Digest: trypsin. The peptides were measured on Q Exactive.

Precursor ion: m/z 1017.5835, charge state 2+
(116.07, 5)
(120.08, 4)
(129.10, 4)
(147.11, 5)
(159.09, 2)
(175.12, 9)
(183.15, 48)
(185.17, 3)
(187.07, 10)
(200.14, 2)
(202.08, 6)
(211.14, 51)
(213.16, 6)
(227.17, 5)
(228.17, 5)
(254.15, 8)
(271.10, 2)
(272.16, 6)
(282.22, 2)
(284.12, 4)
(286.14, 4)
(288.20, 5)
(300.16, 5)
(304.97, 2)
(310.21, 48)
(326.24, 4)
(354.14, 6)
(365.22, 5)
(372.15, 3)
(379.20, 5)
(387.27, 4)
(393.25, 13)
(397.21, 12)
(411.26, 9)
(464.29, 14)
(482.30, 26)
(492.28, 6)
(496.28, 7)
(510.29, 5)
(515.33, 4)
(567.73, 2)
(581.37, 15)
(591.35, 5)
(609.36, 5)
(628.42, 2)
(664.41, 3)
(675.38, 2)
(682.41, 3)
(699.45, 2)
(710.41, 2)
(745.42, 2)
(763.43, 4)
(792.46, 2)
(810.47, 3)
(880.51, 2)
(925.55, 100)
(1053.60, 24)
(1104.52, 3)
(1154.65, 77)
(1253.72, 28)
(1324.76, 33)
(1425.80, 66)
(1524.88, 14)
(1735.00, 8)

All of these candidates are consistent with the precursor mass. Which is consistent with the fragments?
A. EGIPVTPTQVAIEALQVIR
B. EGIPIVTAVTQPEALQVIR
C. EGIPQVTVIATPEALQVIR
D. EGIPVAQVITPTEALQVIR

Final answer: B, EGIPIVTAVTQPEALQVIR.

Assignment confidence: near certain, 99%
Marked peaks: 175.12 -> y1; 288.20 -> y2; 387.27 -> y3; 515.33 -> y4; 628.42 -> y5; 699.45 -> y6; 925.55 -> y8; 1053.60 -> y9; 1154.65 -> y10; 1253.72 -> y11; 1324.76 -> y12; 1425.80 -> y13; 1524.88 -> y14; 1735.00 -> y16; 187.07 -> b2; 300.16 -> b3; 397.21 -> b4; 510.29 -> b5; 609.36 -> b6; 710.41 -> b7; 880.51 -> b9; 810.47 -> y7-H2O; 379.20 -> b4-H2O; 492.28 -> b5-H2O; 591.35 -> b6-H2O; 763.43 -> b8-H2O; 272.16 -> a3; 482.30 -> a5; 581.37 -> a6; 682.41 -> a7; 183.15 -> internal IP-CO; 185.17 -> internal IV-CO; 211.14 -> internal IP; 213.16 -> internal IV; 310.21 -> internal PIV; 411.26 -> internal PIVT